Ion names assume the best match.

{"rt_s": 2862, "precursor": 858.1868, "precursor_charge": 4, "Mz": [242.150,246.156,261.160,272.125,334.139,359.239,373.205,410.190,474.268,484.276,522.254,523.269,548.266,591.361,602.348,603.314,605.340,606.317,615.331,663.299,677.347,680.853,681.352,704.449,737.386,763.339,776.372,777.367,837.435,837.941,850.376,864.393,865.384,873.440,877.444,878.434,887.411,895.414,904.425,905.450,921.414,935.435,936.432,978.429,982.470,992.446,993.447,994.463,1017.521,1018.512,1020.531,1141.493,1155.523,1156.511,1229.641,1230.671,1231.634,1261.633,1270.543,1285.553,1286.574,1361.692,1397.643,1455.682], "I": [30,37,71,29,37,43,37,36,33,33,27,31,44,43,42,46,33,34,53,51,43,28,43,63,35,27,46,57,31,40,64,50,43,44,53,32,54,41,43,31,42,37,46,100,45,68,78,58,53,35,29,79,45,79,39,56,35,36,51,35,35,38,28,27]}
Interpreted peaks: 246.156 y2 +AR, 359.239 y3 +I, 474.268 y4 +D, 603.314 y5 +E, 763.339 y6 +C(cam), 850.376 y7 +S, 921.414 y8 +A, 978.429 y9 +G, 1141.493 y10 +Y, 1270.543 y11 +E, 591.361 b6, 704.449 b7 +I, 1229.641 b13, 615.331 b13²⁺, 1155.523 y21-NH3²⁺, 242.150 internal LGA, 272.125 internal AEA
Best candidate: ILGAHVIGPNAGEM(ox)IAEAVIALEYGASC(cam)EDIAR picked at isotope +3 (prob. 85%)
Formula: C148H240N40O49S2 | Calculated monoisotopic mass: 3425.6959 Da | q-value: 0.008 | Measured neutral mass: 3428.718 Da (M+3 peak) | Order not shown by the fragments: I1-V6, G8-E13, M14-L22, A32-R33

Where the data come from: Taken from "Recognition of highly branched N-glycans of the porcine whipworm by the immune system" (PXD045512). The sample comes from Trichuris suis. SDS-PAGE band excised, reduced, alkylated, in-gel trypsin digestion; nano-LC on Acclaim PepMap C18 (25 cm) with acetonitrile/formic acid gradient; Q Exactive HF Orbitrap, positive mode, top-10 HCD data-dependent acquisition. Peptides were produced with trypsin as the protease.